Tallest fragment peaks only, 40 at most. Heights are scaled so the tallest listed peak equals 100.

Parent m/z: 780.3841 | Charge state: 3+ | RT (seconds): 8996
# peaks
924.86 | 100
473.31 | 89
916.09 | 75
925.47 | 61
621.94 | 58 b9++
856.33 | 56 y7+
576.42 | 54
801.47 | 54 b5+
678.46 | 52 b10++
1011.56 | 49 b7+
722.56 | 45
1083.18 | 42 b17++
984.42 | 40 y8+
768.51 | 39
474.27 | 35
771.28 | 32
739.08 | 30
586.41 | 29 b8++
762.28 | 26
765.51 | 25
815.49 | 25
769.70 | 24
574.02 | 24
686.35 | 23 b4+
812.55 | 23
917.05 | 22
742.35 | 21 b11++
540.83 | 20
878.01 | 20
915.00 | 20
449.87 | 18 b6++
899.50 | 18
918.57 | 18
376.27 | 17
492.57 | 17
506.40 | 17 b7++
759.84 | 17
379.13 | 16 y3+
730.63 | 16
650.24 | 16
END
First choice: [TMT6plex]-ITEIDPIC[Carbamidomethyl]ALQAC[Carbamidomethyl]MDGFR
How sure: 0.90
PTMs: a TMT 6/10/11-plex tag on the N-terminus, carbamidomethylation on C8 and carbamidomethylation on C13
Monoisotopic mass: 2338.1323 Da
Precursor error: -0.8 ppm
Explained intensity: 34%
Source protein: S-adenosylhomocysteine hydrolase-like protein 1 (AHCYL1, O43865)
Protein positions: 339-356
Termini: one end was not made by the enzyme
Stretches of unproven order: I1-I4, A12-D15, G16-F17

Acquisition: Taxonomy: Homo sapiens. Sample conditions: fraction: 17. Peptides were generated by digestion with trypsin. Instrument used: Orbitrap Fusion Lumos. Fragmentation used: CID. Expect fragment mass errors of up to 0.5 m/z.